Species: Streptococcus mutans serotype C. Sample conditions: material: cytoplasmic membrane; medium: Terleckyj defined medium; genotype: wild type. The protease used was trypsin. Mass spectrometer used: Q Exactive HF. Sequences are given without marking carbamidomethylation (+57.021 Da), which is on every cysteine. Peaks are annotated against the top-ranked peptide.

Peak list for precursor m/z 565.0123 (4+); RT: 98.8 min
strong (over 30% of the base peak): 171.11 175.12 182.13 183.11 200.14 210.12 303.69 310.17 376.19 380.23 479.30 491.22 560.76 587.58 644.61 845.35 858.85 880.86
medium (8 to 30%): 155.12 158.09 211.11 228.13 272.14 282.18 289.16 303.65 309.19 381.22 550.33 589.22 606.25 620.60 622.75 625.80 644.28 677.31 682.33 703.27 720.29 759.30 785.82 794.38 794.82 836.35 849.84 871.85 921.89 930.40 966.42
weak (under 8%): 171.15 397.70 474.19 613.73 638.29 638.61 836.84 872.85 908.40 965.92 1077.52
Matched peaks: y1 = 175.12, y2 = 289.16, y3 = 376.19, y4 = 491.22, y5 = 606.25, y6 = 720.29, y10^2 = 622.75, y12^2 = 759.30, y13^2 = 794.82, y14^2 = 845.35, y15^2 = 880.86, y16^2 = 930.40, y17^2 = 965.92, b2 = 228.13, y1-NH3 = 158.09, y2-NH3 = 272.14, y4-NH3 = 474.19, y5-NH3 = 589.22, y6-NH3 = 703.27, y10-H2O^2 = 613.73, y13-H2O^2 = 785.82, y14-H2O^2 = 836.35, y14-NH3^2 = 836.84, y15-H2O^2 = 871.85, y16-NH3^2 = 921.89, b2-H2O = 210.12, b2-NH3 = 211.11, b3-H2O = 309.19, b3-NH3 = 310.17, b4-H2O = 380.23, b4-NH3 = 381.22, b5-H2O = 479.30, b6-H2O = 550.33, a2 = 200.14, prec-NH3^4 = 560.76, VA internal = 171.11, y17^2 iso1 = 966.42
Proposed peptides:
1. QVVAVATACIPFLENDDSNR and a calcium ion in place of two protons (+37.947 Da), position not fixed by the fragments [90%]
Protein match: DNA-directed RNA polymerase subunit beta (rpoB, Q8DS46) | Location: 621-640